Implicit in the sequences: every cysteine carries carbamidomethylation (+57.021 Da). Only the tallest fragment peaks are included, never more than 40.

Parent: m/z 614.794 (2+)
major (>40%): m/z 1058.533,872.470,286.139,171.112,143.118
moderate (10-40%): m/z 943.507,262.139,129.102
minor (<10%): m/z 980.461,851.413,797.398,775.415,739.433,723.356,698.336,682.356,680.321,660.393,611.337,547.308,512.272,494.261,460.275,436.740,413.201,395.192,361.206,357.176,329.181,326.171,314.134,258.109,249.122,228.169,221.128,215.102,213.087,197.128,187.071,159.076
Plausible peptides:
1. TFEQCAGFLR | 0.90
Chemical formula: C54H81N15O16S; Calculated mass: 1227.5706 Da; Intensity explained: 4%; Backbone bonds with an ion: 3 of 9; Measured neutral mass: 1227.573 Da; Residues whose order the peaks leave open: T1-F2, C5-R10
Assigned peaks:
- 221.128: a2
- 249.122: b2
- 723.356: y6
- 851.413: y7
- 980.461: y8
Likely co-fragmented peptide: AVDAPDISVVKD (2+, m/z 614.83): b2 171.112, y2 262.139, b3 286.139, b4 357.176, y3 361.206, y4 460.275, y5 547.308, y6 660.393, y7 775.415, y8 872.470, y9 943.507, y10 1058.533

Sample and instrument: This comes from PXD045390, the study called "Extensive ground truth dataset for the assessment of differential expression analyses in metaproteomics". Proteins were cut into peptides with trypsin. The measurements used Orbitrap Exploris 480 as the mass spectrometer and HCD for fragmentation.